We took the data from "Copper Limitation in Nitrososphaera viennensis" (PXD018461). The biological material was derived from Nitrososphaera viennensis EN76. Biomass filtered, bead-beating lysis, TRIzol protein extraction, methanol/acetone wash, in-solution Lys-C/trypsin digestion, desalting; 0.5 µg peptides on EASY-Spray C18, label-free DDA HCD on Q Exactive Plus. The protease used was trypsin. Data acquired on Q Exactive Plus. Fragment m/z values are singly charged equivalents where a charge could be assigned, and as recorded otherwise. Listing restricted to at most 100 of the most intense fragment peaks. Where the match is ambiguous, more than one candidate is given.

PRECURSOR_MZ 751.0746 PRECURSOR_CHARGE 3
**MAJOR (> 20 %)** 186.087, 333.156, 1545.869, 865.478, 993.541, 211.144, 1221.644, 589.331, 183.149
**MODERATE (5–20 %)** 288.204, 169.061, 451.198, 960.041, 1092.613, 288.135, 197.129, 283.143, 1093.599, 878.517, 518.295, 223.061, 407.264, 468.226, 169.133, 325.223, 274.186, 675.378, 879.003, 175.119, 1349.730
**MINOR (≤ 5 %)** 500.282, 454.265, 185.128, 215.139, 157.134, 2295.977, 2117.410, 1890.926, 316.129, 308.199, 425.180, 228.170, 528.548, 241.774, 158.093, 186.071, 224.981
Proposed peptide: ANFYPLPVKEVQLYATELR
Confidence: 99%
PTMs: none | Molecular formula: C106H163N25O29 | Calculated mass: 2250.2049 Da | Precursor error: -1.3 ppm | Bond coverage: 13 of 18 | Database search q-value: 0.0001 | From protein: Putative arsenical pump-driving ATPase ArsA (arsA, A0A060HJ98) | Taxon: Nitrososphaera viennensis | Observed mass: 2250.202 Da | Order not shown by the fragments: A1-N2, P5-L6, P7-V8, L13-Y14, T16-E17
Identified fragments: 186.09 b2; 333.16 b3; 1545.87 y13; 865.48 y7; 993.54 y8; 211.14 int. PL; 1221.64 y10; 589.33 y5; 183.15 int. PL-CO; 288.20 y2; 169.06 b2-NH3; 960.04 y16²⁺; 1092.61 y9; 197.13 int. PV; 878.52 y15²⁺; 518.30 y4; 407.26 int. PLPV; 169.13 int. PV-CO; 325.22 int. PVK; 675.38 y11²⁺; 175.12 y1; 1349.73 y11; 500.28 y4-H2O; 454.27 int. PVKE; 316.13 b3-NH3; 308.20 int. PLP; 425.18 int. NFY; 228.17 int. VK; 158.09 a2